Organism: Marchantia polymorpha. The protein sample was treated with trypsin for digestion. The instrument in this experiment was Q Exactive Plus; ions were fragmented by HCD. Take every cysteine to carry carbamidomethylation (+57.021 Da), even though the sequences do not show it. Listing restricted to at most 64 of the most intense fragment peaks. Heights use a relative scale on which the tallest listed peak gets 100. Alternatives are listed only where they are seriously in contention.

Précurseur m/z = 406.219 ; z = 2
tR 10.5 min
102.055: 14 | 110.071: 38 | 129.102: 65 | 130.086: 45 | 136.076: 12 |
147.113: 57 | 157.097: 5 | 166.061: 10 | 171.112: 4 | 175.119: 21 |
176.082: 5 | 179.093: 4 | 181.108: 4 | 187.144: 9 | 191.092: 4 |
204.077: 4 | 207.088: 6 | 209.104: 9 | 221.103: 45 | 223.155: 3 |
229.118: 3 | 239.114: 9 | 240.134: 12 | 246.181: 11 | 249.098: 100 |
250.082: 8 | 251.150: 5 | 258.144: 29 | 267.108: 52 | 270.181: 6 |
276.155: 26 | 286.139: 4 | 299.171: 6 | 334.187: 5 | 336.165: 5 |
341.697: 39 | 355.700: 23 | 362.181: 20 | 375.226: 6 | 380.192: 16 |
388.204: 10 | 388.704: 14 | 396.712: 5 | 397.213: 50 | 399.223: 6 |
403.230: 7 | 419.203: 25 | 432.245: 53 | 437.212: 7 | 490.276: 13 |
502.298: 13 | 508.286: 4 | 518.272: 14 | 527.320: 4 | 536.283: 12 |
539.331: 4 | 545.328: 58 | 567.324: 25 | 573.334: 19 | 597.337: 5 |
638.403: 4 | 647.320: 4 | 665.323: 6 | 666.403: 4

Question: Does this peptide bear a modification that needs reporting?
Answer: No reportable modification.

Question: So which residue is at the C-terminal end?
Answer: K, that is, lysine.

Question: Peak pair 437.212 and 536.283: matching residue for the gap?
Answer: Observed 99.071, residue mass 99.068, matched to valine (V).

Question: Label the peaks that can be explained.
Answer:
147.113,y1
276.155,y2
375.226,y3
432.245,y4
545.328,y5
341.697,y6²⁺
267.108,b2
380.192,b3
437.212,b4
536.283,b5
665.323,b6
129.102,y1-H2O
130.086,y1-NH3
258.144,y2-H2O
527.320,y5-H2O
249.098,b2-H2O
362.181,b3-H2O
419.203,b4-H2O
518.272,b5-H2O
647.320,b6-H2O
102.055,a1
239.114,a2
508.286,a5
397.213,p-H2O²⁺
157.097,internal-GV
171.112,internal-LG
223.155,internal-HL-CO
229.118,internal-VE
251.150,internal-HL
270.181,internal-LGV
286.139,internal-GVE
399.223,internal-LGVE
110.071,Imm-H

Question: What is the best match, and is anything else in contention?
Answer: EHLGVEK 0.99

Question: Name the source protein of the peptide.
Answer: Proline iminopeptidase (Mp_1g20070, A0AAF6AS49), residues 172 to 178 (other genes whose proteins hold it: 1).